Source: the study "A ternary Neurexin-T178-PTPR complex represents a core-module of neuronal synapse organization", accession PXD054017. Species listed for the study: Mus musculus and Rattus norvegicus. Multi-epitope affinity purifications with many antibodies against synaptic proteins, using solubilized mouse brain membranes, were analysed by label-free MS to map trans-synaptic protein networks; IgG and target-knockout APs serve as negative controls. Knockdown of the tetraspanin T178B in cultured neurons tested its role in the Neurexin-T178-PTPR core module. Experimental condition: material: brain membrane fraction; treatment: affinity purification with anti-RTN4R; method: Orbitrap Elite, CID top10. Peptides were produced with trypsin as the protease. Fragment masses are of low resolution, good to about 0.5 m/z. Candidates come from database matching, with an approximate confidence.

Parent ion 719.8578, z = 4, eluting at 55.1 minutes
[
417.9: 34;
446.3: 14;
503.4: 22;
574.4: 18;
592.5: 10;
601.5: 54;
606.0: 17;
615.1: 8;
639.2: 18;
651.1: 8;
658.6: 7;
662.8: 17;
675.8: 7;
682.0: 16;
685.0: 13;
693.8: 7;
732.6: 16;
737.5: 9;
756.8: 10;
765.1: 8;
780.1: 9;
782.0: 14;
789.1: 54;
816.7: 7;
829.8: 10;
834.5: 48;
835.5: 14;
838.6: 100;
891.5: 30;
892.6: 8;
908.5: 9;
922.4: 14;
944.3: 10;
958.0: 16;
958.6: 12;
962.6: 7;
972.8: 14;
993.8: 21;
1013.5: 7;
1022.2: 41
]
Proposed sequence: YAASDSEPERDELLVPAAAGPYATVQR (highly likely, 90%)
Elemental formula: C125H194N34O44
Mass error: +1.1 ppm
Share of listed intensity explained: 72%
Bond coverage: 10 of 26
Fragment ions:
[
417.9: 34 [y7^2+];
446.3: 14 [y8^2+];
503.4: 22 [y4];
574.4: 18 [y5];
592.5: 10 [?];
601.5: 54 [y12^2+];
606.0: 17 [?];
615.1: 8 [?];
639.2: 18 [?];
651.1: 8 [y13^2+];
658.6: 7 [?];
662.8: 17 [?];
675.8: 7 [b12^2+];
682.0: 16 [?];
685.0: 13 [?];
693.8: 7 [?];
732.6: 16 [b13^2+];
737.5: 9 [y6];
756.8: 10 [?];
765.1: 8 [?];
780.1: 9 [b14-H2O^2+];
782.0: 14 [?];
789.1: 54 [b14^2+];
816.7: 7 [?];
829.8: 10 [?];
834.5: 48 [y7];
835.5: 14 [y7 isotope];
838.6: 100 [b15^2+];
891.5: 30 [y8];
892.6: 8 [y8 isotope];
908.5: 9 [?];
922.4: 14 [b17^2+ or a9];
944.3: 10 [?];
958.0: 16 [b18^2+];
958.6: 12 [?];
962.6: 7 [y9];
972.8: 14 [?];
993.8: 21 [b19^2+];
1013.5: 7 [?];
1022.2: 41 [b20^2+]
]